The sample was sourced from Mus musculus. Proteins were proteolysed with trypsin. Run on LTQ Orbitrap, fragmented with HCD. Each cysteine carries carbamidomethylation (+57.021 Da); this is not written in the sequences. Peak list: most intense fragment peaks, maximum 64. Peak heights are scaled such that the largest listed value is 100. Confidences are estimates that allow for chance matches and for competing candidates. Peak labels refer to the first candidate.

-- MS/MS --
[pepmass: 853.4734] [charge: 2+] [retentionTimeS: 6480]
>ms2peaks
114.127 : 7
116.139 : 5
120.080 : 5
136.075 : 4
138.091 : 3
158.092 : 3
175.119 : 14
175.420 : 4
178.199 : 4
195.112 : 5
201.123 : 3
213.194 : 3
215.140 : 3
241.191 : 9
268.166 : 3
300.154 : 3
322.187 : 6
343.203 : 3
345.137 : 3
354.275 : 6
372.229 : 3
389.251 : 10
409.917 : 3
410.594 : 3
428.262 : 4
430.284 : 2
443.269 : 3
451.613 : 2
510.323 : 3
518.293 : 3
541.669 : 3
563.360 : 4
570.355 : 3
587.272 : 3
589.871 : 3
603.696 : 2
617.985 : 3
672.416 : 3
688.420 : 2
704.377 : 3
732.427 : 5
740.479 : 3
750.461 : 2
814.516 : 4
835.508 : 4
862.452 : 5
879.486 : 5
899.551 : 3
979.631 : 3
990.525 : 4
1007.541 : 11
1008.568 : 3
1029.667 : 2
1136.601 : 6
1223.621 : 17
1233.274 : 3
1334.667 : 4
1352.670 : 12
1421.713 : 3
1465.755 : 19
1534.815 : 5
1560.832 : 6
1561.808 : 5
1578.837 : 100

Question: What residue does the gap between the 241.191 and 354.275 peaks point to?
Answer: The gap is 113.084, which matches leucine or isoleucine (L/I), residue mass 113.084.

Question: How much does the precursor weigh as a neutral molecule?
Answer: In daltons, 1704.932, from (m/z − 1.00728) × 2.

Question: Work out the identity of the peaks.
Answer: y1+ at 175.119; y3+ at 389.251; y4+ at 518.293; y6+ at 732.427; y7+ at 879.486; y9+ at 1136.601; y10+ at 1223.621; y11+ at 1352.670; y12+ at 1465.755; y13+ at 1578.837; b2+ at 241.191; b3+ at 354.275; b5+ at 570.355; y1-NH3+ at 158.092; y3-NH3+ at 372.229; y8-NH3+ at 990.525; y11-H2O+ at 1334.667; y13-H2O+ at 1560.832; y13-NH3+ at 1561.808; a2+ at 213.194; internal-LT at 215.140; immonium F at 120.080

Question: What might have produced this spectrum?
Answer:
1. [Dimethyl]-VLLESEQFLTELTR	highly likely, 90%

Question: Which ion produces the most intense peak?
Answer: Ion y13+ is the peak at m/z 1578.837: the last 13 residues (LLESEQFLTELTR), charge 1+.

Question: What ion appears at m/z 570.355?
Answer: m/z 570.355 is identified as b5+, representing the first 5 residues (VLLES), charge 1+.

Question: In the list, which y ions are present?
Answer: y1, y3, y4, y6, y7, y9, y10, y11, y12 and y13.

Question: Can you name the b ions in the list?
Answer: b2, b3 and b5.